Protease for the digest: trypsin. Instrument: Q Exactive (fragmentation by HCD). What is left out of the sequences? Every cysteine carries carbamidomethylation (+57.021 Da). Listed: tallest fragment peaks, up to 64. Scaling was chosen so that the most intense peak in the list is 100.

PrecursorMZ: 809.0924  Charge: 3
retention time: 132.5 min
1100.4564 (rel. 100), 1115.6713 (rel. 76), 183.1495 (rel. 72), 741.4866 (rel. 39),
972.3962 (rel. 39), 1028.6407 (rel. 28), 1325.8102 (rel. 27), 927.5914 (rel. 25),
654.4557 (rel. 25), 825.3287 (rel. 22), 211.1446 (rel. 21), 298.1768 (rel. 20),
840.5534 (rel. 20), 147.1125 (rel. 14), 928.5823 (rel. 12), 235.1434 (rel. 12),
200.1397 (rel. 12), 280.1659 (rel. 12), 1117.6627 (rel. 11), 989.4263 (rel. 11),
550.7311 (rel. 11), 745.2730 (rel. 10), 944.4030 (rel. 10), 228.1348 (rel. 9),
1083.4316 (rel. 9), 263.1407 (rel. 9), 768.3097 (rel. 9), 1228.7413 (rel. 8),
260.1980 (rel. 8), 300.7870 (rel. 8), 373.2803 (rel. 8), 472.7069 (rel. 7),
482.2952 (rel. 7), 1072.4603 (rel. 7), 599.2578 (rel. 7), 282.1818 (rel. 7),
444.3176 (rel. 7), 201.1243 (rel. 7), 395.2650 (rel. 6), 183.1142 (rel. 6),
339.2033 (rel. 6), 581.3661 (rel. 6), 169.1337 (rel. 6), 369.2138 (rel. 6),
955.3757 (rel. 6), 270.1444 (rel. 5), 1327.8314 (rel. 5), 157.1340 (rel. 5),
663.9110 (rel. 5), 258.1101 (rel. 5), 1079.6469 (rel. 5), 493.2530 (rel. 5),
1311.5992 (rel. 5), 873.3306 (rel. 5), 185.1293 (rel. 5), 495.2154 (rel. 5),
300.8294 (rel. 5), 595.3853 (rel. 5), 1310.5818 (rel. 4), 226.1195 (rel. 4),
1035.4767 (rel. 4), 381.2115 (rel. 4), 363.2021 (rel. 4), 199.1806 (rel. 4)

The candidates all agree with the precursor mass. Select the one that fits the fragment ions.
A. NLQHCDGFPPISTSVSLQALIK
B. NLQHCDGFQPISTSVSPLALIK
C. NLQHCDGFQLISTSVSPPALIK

B; NLQHCDGFQPISTSVSPLALIK.

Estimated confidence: 99%
Assigned peaks: 147.11 y1, 157.13 internal-LA-CO, 183.11 internal-IS-H2O, 183.15 internal-PI-CO, 185.13 internal-LA, 200.14 a2, 201.12 internal-IS, 211.14 internal-PI, 226.12 internal-QP, 228.13 b2, 260.20 y2, 280.17 internal-PIS-H2O, 282.18 internal-PLA, 298.18 internal-PIS, 339.20 internal-QPI, 369.21 internal-SPLA, 373.28 y3, 395.27 internal-PLAL, 444.32 y4, 493.25 b4, 550.73 b9++, 599.26 b10++, 654.46 y6, 741.49 y7, 768.31 b6, 825.33 b7, 840.55 y8, 927.59 y9, 944.40 a8, 955.38 b8-NH3, 972.40 b8, 1028.64 y10, 1072.46 a9, 1083.43 b9-NH3, 1100.46 b9, 1115.67 y11, 1228.74 y12, 1310.58 b11, 1325.81 y13